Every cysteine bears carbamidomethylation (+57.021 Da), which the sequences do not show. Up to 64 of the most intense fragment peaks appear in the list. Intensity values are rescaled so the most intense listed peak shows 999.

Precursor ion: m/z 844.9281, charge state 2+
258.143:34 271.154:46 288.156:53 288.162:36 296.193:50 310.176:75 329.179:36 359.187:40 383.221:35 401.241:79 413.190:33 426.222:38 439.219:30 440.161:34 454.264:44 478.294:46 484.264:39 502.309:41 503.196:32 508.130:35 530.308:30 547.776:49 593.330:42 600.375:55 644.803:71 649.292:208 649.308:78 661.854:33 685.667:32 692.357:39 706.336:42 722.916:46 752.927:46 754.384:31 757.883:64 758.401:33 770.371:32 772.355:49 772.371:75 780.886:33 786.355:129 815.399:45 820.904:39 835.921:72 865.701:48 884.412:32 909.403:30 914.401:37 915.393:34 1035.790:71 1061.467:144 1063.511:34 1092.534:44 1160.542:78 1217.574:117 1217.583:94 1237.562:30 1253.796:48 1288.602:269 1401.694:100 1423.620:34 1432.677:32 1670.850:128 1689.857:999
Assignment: SSILAGVFQHHSDYK
Estimated confidence: 0.99
Alternative assignments: none close
Molecular formula: C76H113N21O23
Bond coverage: 10 of 14
Precursor neutral mass: 1687.842 Da
Residues whose order the peaks leave open: H11-D13, Y14-K15
Identified fragments: 288.156 (b3); 310.176 (y2); 383.221 (b4-H2O); 401.241 (b4); 413.190 (internal FQH); 454.264 (b5-H2O); 644.803 (y11^2); 649.292 (y5); 692.357 (y12-H2O^2); 757.883 (y13^2); 786.355 (y6); 835.921 (p-H2O^2); 914.401 (y7); 1061.467 (y8); 1160.542 (y9); 1217.574 (y10); 1288.602 (y11); 1401.694 (y12)

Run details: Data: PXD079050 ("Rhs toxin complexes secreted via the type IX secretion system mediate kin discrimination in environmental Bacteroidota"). Organism: Chryseobacterium nematophagum. Conditions of this sample: material: culture supernatant (secreted proteins); time: overnight culture; extract: TCA precipitation. The digestion used trypsin. These spectra were measured on timsTOF HT.